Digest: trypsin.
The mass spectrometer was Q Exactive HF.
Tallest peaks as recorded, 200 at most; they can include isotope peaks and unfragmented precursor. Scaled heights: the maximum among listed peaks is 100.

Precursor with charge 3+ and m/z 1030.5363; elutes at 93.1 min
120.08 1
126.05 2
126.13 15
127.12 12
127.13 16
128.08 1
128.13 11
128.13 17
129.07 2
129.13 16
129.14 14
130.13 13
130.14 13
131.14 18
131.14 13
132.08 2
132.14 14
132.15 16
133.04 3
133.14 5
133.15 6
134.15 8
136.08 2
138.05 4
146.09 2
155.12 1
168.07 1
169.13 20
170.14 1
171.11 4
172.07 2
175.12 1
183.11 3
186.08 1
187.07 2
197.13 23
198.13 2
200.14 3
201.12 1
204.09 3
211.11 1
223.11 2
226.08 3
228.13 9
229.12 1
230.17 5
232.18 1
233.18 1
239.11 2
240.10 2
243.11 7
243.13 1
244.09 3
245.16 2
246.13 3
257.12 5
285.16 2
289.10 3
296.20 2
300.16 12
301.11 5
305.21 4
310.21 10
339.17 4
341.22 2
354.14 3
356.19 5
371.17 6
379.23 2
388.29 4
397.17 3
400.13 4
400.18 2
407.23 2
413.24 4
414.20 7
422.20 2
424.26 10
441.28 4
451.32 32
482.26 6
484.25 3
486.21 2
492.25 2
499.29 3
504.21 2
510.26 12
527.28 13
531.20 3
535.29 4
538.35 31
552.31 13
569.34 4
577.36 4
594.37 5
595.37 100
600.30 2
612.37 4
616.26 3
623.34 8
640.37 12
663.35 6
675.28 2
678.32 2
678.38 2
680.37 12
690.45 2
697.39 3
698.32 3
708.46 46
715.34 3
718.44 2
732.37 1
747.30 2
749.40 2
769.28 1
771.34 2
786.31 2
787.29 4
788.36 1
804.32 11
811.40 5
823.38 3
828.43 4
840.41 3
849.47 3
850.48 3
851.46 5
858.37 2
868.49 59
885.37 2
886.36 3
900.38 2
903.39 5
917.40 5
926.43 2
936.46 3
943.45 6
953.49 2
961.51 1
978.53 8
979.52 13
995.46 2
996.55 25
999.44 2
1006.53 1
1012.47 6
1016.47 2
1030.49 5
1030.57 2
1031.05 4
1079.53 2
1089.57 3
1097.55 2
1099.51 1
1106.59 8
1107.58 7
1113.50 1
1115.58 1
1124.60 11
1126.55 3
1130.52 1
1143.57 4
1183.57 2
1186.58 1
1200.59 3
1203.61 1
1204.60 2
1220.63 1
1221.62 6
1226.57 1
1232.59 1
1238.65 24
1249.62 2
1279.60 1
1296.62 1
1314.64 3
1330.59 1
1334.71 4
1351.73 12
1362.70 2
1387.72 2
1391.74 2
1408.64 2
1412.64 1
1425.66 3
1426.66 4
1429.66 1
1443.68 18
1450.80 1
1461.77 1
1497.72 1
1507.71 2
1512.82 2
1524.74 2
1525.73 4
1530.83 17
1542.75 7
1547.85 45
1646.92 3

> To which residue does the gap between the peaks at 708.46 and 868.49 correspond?
The distance between the peaks is 160.03, which fits the residue mass of cysteine (C) with carbamidomethylation, 160.03.

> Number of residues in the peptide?
It contains 26 residues.

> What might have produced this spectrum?
1. LGELNIGMDSLGNEVPVLNQQC[+57.0215]LGSK[+304.2071] (0.99)

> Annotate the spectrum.
y1	451.32
y2	538.35
y3	595.37
y4	708.46
y5	868.49
y6	996.55
y7	1124.60
y8	1238.65
y9	1351.73
y10	1450.80
y11	1547.85
y12	1646.92
b2	171.11
b3	300.16
b4	413.24
b5	527.28
b6	640.37
b7	697.39
b8	828.43
b9	943.45
b11	1143.57
b12	1200.59
b13	1314.64
b14	1443.68
b15	1542.75
y3-H2O	577.36
y4-H2O	690.45
y5-NH3	851.46
y6-H2O	978.53
y6-NH3	979.52
y7-H2O	1106.59
y7-NH3	1107.58
y8-H2O	1220.63
y8-NH3	1221.62
y9-NH3	1334.71
y11-NH3	1530.83
b5-NH3	510.26
b6-NH3	623.34
b8-NH3	811.40
b9-NH3	926.43
b10-H2O	1012.47
b11-NH3	1126.55
b12-NH3	1183.57
b13-H2O	1296.62
b14-H2O	1425.66
b14-NH3	1426.66
b15-H2O	1524.74
b15-NH3	1525.73
a5	499.29
a6	612.37
a11	1115.58
internal VP-CO	169.13
internal GN	172.07
internal SL-H2O	183.11
internal GE	187.07
internal VP	197.13
internal LN-CO	200.14
internal SL	201.12
internal EV-H2O	211.11
internal NE-H2O	226.08
internal LN	228.13
internal EV	229.12
internal NQ	243.11
internal EL	243.13
internal NE	244.09
internal QQ	257.12
internal NIG	285.16
internal QC[+57.0215]	289.10
internal VPV	296.20
internal GNE	301.11
internal PVL	310.21
internal LNI	341.22
internal LNQ	356.19
internal NQQ	371.17
internal GNEV	400.18
internal GELN	414.20
internal PVLN	424.26
internal LNQQ	484.25
internal NQQC[+57.0215]	531.20
internal PVLNQ	552.31
internal PVLNQQ	680.37
immonium C(cam)	133.04
whole tag	305.21
tag reporter	126.13
tag reporter	127.12
tag reporter	127.13
tag reporter	128.13
tag reporter	128.13
tag reporter	129.13
tag reporter	129.14
tag reporter	130.13
tag reporter	130.14
tag reporter	131.14
tag reporter	131.14
tag reporter	132.14
tag reporter	132.15
tag reporter	133.14
tag reporter	133.15
tag reporter	134.15
internal VP-CO isotope	170.14
internal VP isotope	198.13

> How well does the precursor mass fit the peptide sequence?
The computed m/z is 1030.5359; the error is therefore +0.4 ppm.

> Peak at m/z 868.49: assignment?
m/z 868.49 = y5; the last 5 residues (CLGSK), charge 1+.